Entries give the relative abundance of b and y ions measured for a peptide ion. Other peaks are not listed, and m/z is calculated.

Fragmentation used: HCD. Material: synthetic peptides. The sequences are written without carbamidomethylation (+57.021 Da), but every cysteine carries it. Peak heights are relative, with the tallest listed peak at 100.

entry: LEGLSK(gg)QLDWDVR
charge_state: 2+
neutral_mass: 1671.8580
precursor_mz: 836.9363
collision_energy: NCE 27
175.119/44 y1
243.134/27 b2
274.187/100 y2
300.155/57 b3
389.214/28 y3
413.239/10 b4
500.271/8 b5
575.294/49 y4
587.304/21 y8^2
630.820/33 y9^2
687.362/19 y10^2
690.321/65 y5
715.873/64 y11^2
742.409/28 b6
780.394/64 y12^2
803.405/51 y6
870.468/19 b7
931.463/69 y7
983.552/18 b8
1098.579/22 b9
1173.601/40 y8
1260.633/70 y9
1284.658/7 b10
1399.685/18 b11
1430.739/14 y11

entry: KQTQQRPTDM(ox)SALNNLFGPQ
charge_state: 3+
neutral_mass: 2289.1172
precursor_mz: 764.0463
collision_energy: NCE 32
147.076/20 y1
244.129/100 y2
257.161/1 b2
301.151/55 y3
448.219/9 y4
614.326/2 b5
659.314/2 b11^2
694.833/5 b12^2
751.375/6 b13^2
770.427/3 b6
808.396/9 b14^2
865.418/17 b15^2
921.960/8 b16^2
973.510/2 y9
995.494/4 b17^2
1024.005/2 b18^2
1083.554/2 b9

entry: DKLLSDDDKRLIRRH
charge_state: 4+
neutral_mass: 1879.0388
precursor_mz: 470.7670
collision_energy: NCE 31
156.077/10 y1
244.129/16 b2
326.886/63 y7^3
357.213/12 b3
365.228/12 y8^3
403.571/17 y9^3
441.913/3 y10^3
470.297/3 b4
470.924/37 y11^3
471.596/9 b12^3
489.825/7 y7^2
508.618/82 y12^3
546.313/100 y13^3
557.329/1 b5
575.664/1 b14^3
604.852/2 y9^2
662.366/1 y10^2
672.356/2 b6
705.882/11 y11^2
706.891/3 b12^2
762.424/3 y12^2
787.383/2 b7
902.410/3 b8

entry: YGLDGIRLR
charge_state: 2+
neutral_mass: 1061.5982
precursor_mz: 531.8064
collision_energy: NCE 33
175.119/20 y1
221.092/13 b2
288.203/4 y2
307.708/100 y5^2
334.176/1 b3
365.222/4 y6^2
421.764/7 y7^2
449.203/6 b4
450.275/12 y8^2
614.410/6 y5
729.437/4 y6
775.410/8 b7
842.521/1 y7
888.494/4 b8
899.542/2 y8

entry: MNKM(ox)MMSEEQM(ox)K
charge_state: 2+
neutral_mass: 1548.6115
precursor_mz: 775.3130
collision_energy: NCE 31
147.113/36 y1
246.091/47 b2
294.148/32 y2
374.186/51 b3
422.207/15 y3
521.221/30 b4
551.249/17 y4
628.743/13 b10^2
652.262/30 b5
652.771/100 y10^2
680.292/17 y5
709.793/36 y11^2
767.324/91 y6
783.302/15 b6
898.365/72 y7
999.377/11 b8
1029.405/100 y8
1128.419/15 b9
1176.440/64 y9
1304.535/17 y10

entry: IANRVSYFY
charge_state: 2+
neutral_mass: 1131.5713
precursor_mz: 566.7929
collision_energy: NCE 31
182.081/91 y1
185.128/10 b2
321.190/2 b6^2
329.150/49 y2
402.722/2 b7^2
455.272/11 b4
476.256/2 b8^2
554.341/7 b5
641.373/25 b6
804.436/100 b7
834.414/2 y6
948.457/18 y7
951.505/52 b8
1019.495/17 y8

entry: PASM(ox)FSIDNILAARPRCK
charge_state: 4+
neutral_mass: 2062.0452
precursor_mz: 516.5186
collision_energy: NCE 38
147.113/10 y1
169.097/12 b2
256.129/24 b3
307.143/5 y2
394.221/5 y6^2
403.165/54 b4
429.740/30 y7^2
486.282/77 y8^2
542.824/27 y9^2
550.233/23 b5
560.297/14 y4
599.846/59 y10^2
637.265/16 b6
657.359/100 y11^2
713.901/32 y12^2
757.417/8 y13^2
858.473/4 y7
865.376/7 b8
979.419/3 b9